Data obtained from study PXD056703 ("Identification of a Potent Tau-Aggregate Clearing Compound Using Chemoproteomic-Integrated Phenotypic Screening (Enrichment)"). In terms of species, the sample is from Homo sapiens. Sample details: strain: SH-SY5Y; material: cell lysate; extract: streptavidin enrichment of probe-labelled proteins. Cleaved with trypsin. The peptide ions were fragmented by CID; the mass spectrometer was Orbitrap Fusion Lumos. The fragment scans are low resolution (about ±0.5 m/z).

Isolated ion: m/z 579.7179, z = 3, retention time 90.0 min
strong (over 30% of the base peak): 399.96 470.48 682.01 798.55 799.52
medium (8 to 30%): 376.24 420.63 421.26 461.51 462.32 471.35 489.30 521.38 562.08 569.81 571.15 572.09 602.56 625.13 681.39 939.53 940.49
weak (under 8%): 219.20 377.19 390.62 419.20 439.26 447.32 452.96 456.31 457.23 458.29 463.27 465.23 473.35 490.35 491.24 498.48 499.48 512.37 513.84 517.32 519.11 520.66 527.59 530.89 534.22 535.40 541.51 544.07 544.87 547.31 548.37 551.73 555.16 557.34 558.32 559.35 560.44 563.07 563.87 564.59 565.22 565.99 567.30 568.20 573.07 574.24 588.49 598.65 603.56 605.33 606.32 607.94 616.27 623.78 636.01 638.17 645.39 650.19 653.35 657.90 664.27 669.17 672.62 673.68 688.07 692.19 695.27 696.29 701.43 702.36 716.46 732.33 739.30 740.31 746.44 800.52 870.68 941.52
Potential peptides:
1. K(+229.16)NPSIAVPIVLK(+229.16) 0.75
2. (+229.16)-KNPSIAVPIVLK(+229.16) 0.05
The doubt is over which residue is modified.
Fragment ions (best match): 470.48 is b7++ | 798.55 is y5 | 399.96 is y5++ | 376.24 is y1 | 420.63 is b6++ | 625.13 is b10++ or y10-NH3++ | 461.51 is b7-H2O++ | 939.53 is b7 | 489.30 is y2 | 681.39 is b11++ or y11-H2O++ | 701.43 is y4 | 377.19 is y1 isotope | 490.35 is y2 isotope | 588.49 is y3